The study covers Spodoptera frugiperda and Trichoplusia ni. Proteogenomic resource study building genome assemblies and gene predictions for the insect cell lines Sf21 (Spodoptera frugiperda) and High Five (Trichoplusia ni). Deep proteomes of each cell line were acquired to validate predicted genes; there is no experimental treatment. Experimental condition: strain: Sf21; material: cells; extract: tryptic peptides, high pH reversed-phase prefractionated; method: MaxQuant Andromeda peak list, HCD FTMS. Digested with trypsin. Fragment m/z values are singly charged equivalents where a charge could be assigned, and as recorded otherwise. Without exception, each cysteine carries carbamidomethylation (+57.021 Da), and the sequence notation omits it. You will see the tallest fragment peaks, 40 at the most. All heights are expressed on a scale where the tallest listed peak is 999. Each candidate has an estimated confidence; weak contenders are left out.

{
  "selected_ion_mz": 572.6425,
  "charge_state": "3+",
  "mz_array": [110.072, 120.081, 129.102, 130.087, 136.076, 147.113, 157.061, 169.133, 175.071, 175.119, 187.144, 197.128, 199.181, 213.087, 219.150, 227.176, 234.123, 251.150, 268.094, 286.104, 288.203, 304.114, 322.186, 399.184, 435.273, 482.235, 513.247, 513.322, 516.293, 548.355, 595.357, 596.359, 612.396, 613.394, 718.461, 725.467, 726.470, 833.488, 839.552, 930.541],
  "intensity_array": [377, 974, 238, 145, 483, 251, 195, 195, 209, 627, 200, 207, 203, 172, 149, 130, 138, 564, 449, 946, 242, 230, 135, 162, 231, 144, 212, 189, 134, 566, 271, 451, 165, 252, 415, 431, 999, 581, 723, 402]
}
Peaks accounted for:
- y1 +R, 175.119
- y2 +F, 322.186
- y3 +L, 435.273
- y4 +L, 548.355
- y6 +GI, 718.461
- y7 +N(+0.98), 833.488
- y8 +P, 930.541
- b2 +LH, 251.150
- b4 +FD, 513.247
- Imm-H, 110.072
- Imm-F, 120.081
Top candidate: LHFDVSSPN(+0.98)GILLFR - confident, 99%
Modifications: deamidation on N9
Formula: C80H122N20O22
Monoisotopic mass: 1714.9043 Da
Error: +0.8 ppm
Share of listed intensity explained: 37%
Bond coverage: 9 of 14
Residues the ladder does not order: L1-H2, F3-D4, V5-S7, G10-I11